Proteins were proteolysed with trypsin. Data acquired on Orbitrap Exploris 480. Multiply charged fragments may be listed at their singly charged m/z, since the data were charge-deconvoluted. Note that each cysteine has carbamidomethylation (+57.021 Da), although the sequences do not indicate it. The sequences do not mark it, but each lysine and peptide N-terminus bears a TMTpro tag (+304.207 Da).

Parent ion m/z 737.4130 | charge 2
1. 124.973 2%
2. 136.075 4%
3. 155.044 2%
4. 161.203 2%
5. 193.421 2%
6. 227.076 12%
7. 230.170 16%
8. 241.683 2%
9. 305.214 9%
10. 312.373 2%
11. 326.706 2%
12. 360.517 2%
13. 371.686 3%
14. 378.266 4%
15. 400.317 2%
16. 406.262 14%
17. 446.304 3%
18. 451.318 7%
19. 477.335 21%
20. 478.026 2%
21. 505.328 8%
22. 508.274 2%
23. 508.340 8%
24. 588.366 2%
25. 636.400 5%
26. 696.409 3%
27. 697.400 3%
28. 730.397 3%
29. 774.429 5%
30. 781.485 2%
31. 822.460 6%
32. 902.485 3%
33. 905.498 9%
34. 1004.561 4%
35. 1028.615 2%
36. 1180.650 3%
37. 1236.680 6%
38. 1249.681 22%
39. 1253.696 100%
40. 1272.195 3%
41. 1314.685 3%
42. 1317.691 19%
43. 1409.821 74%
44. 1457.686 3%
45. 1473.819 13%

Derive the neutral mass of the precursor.
1472.811 Da [(m/z − 1.00728) × 2].

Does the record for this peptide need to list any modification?
Yes, it has oxidation on M3.

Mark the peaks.
mz,ion
305.214,intact tag
378.266,a1
406.262,b1
451.318,y1
477.335,a2
505.328,b2
508.340,y2
588.366,b3-CH4SO
636.400,y3
774.429,b5-CH4SO
822.460,y5
902.485,b6-CH4SO
905.498,y6-CH4SO
1004.561,y7-CH4SO
1473.819,prec

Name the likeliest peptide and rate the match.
{"TVM[Oxidation]GEQGK": "confident, 99%"}

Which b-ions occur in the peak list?
b1 and b2.

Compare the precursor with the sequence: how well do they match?
The deviation from the calculated m/z of 737.4150 is -2.7 ppm.

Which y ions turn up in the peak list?
y1, y2, y3 and y5.